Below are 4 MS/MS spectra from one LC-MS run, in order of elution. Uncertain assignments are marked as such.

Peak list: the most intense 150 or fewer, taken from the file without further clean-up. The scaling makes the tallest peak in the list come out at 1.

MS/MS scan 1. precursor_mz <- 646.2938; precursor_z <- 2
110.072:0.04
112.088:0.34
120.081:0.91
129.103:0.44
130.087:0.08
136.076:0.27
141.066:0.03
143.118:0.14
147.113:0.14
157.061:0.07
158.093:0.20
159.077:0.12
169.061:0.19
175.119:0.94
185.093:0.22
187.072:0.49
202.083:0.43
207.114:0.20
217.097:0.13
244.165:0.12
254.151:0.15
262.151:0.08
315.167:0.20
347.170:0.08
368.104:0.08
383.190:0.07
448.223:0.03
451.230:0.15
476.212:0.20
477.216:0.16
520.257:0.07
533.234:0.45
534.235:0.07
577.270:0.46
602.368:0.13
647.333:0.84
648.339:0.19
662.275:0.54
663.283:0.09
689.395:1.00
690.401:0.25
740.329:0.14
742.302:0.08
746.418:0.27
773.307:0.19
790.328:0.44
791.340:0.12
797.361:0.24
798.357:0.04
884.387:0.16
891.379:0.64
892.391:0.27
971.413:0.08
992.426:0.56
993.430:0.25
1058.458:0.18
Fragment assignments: 175.119 [y_1 +R] | 347.170 [y_2 +D(+57.02)] | 476.212 [y_3 +E] | 533.234 [y_4 +G] | 662.275 [y_5 +E] | 790.328 [y_6 +Q] | 891.379 [y_7 +T] | 992.426 [y_8 +T] | 187.072 [b_2 +EG] | 158.093 [y_1-NH3] | 773.307 [y_6-NH3] | 169.061 [b_2-H2O] | 383.190 [b_4-H2O] | 159.077 [a_2] | 112.088 [Imm-R-NH3] | 534.235 [y_4 isotope] | 663.283 [y_5 isotope] | 993.430 [y_8 isotope]
Best candidate: EGLTTQEGED(+57.02)R, 65%; or EGLTTQEGE(+57.02)DR, 5%

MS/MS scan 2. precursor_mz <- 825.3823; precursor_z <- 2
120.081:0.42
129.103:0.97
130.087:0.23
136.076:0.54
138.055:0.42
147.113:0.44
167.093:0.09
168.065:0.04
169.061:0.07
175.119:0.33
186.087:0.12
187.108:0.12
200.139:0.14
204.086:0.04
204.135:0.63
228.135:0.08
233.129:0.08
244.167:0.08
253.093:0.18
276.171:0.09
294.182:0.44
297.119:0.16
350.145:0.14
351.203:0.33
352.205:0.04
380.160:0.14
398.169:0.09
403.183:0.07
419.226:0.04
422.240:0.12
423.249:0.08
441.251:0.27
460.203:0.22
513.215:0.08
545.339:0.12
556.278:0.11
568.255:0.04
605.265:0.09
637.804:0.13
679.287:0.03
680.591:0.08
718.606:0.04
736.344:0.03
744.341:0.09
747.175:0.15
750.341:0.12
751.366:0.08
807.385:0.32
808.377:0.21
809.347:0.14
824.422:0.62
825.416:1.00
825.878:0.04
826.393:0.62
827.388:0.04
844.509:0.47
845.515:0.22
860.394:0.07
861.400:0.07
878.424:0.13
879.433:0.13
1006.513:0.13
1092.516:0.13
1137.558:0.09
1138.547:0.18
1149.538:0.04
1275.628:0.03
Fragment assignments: 147.113 [y_1 +K] | 294.182 [y_2 +F] | 441.251 [y_3 +F] | 556.278 [y_4 +D] | 878.424 [y_6 +QH(+57.02)] | 1006.513 [y_7 +K] | 1137.558 [y_8 +M] | 637.804 [y_9(2+) +H] | 513.215 [b_4] | 605.265 [b_9(2+)] | 129.103 [y_1-H2O] | 130.087 [y_1-NH3] | 276.171 [y_2-H2O] | 860.394 [y_6-H2O] | 861.400 [y_6-NH3] | 233.129 [a_2] | 350.145 [int. PDH] | 120.081 [Imm-F] | 136.076 [Imm-Y] | 879.433 [y_6 isotope]
Best candidate: YPDHMKQH(+57.02)DFFK, 70%

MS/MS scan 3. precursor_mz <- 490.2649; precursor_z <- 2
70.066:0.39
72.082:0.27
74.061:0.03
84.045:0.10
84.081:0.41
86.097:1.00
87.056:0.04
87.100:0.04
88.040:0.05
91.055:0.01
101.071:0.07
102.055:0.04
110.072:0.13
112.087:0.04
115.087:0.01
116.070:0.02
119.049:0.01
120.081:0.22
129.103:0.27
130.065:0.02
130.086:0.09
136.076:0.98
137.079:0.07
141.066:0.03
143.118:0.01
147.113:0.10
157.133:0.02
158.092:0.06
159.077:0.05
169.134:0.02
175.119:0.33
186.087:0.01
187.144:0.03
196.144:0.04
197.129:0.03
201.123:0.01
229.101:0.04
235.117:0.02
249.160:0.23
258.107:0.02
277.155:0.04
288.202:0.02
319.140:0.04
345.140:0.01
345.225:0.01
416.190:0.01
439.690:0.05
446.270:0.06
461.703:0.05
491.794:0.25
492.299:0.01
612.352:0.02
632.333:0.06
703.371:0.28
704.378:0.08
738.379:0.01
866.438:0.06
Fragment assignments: 175.119 [y_1 +R] | 446.270 [y_4 +SLA] | 632.333 [y_5 +E(+57.02)] | 703.371 [y_6 +A] | 866.438 [y_7 +Y] | 277.155 [b_2 +LY] | 158.092 [y_1-NH3] | 249.160 [a_2] | 201.123 [int. SL] | 258.107 [int. AE(+57.02)] | 345.140 [int. AE(+57.02)S] | 86.097 [Imm-L/I] | 112.087 [Imm-R-NH3] | 136.076 [Imm-Y] | 87.100 [Imm-L/I isotope] | 137.079 [Imm-Y isotope] | 704.378 [y_6 isotope]
Best candidate: LYAE(+57.02)SLAR, 90%

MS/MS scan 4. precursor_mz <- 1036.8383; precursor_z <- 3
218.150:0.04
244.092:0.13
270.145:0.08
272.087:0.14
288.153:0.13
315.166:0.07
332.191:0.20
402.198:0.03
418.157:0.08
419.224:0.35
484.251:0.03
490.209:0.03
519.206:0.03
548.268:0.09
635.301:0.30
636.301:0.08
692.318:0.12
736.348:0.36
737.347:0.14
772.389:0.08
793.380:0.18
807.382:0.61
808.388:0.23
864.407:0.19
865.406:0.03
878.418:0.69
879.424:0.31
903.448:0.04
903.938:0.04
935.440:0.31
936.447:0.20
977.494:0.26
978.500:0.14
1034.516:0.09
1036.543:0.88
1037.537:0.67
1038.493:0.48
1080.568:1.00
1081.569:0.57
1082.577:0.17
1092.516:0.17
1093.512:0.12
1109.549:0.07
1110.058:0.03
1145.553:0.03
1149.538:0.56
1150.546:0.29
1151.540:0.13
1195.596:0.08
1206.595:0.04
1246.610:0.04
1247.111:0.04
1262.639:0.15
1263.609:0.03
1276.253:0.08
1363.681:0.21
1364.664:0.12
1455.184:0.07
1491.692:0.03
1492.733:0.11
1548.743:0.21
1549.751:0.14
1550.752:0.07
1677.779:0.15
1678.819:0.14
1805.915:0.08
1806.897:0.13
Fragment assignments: 218.150 [y_2 +AK] | 332.191 [y_3 +N] | 419.224 [y_4 +S] | 548.268 [y_5 +E] | 635.301 [y_6 +S] | 736.348 [y_7 +T] | 807.382 [y_8 +A] | 878.418 [y_9 +A] | 977.494 [y_10 +V] | 1149.538 [y_11 +D(+57.02)] | 1262.639 [y_12 +I] | 1363.681 [y_13 +T] | 1548.743 [y_15 +GQ] | 1677.779 [y_16 +E] | 1805.915 [y_17 +K] | 903.448 [y_17(2+)] | 1109.549 [y_21(2+)] | 1195.596 [y_23(2+) +TA] | 288.153 [b_3 +SIS] | 490.209 [b_5 +SD] | 315.166 [y_3-NH3] | 402.198 [y_4-NH3] | 270.145 [b_3-H2O] | 864.407 [b_17-H2O(2+)] | 244.092 [int. DQ] | 418.157 [int. SSDQ] | 636.301 [y_6 isotope] | 737.347 [y_7 isotope] | 808.388 [y_8 isotope] | 879.424 [y_9 isotope] | 978.500 [y_10 isotope] | 1110.058 [y_21(2+) isotope] | 1150.546 [y_11 isotope] | 1151.540 [y_11 2nd isotope] | 1549.751 [y_15 isotope] | 1550.752 [y_15 2nd isotope]
Best candidate: SISSDQTTANANIKEGQTID(+57.02)VAATSESNAK, 70%

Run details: Species of origin: Arabidopsis thaliana. Sample conditions: strain: Col-0; material: roots; treatment: naphthyl acetic acid; dose: 5 µM; time: 3 days after treatment (17 days growth); medium: 0.3x Murashige and Skoog, 1% sucrose, liquid; extract: anti-GFP co-immunoprecipitation of crosslinked microsomes. The peptides come from proteins digested with trypsin. Measurements were performed with Q Exactive as the instrument.